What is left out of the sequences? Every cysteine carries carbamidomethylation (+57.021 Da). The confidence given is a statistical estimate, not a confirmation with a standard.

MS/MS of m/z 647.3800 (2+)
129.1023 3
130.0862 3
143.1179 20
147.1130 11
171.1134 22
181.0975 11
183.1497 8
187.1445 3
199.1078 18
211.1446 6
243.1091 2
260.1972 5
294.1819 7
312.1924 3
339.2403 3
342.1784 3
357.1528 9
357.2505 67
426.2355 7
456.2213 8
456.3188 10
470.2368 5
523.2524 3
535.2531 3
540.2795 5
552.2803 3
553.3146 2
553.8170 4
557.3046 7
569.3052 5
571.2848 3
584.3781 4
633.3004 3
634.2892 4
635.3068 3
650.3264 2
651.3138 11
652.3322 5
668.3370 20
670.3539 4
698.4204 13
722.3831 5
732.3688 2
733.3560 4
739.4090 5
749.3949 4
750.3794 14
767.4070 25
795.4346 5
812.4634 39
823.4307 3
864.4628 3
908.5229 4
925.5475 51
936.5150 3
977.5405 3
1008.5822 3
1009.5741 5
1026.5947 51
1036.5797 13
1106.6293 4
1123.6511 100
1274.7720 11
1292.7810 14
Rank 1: AVPTLNNQVPIK
P(correct): 99%
Modifications: none; Error: +0.2 ppm; Share of listed intensity explained: 76%; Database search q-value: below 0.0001; Protein match: DUF4776 domain-containing protein (g.28630, A0A1B6FYN2); Precursor neutral mass: 1292.745 Da
Peak identities:
129.1023 → y1-H2O+
130.0862 → y1-NH3+
143.1179 → a2+
147.1130 → y1+
171.1134 → b2+
181.0975 → int PT-H2O
183.1497 → int PI-CO
199.1078 → int PT
211.1446 → int PI
243.1091 → int NQ
260.1972 → y2+
294.1819 → int PTL-H2O
312.1924 → int PTL
339.2403 → y3-H2O+
342.1784 → int LNN
357.1528 → int NNQ
357.2505 → y3+
426.2355 → int PTLN
456.2213 → int NNQV
456.3188 → y4+
470.2368 → int LNNQ
540.2795 → int PTLNN
553.8170 → y10-NH3++
584.3781 → y5+
668.3370 → int PTLNNQ
698.4204 → y6+
795.4346 → y7-NH3+
812.4634 → y7+
908.5229 → y8-NH3+
925.5475 → y8+
1008.5822 → y9-H2O+
1009.5741 → y9-NH3+
1026.5947 → y9+
1106.6293 → y10-NH3+
1123.6511 → y10+

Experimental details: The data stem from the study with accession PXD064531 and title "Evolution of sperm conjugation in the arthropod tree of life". Conditions of this sample: organism: Cuerna striata; material: spermatostyles (pooled from several males); extract: SDS-PAGE gel slice, in-gel tryptic digest; fraction: gel slice 2. The digest was prepared with trypsin. MS used: Orbitrap Fusion Lumos.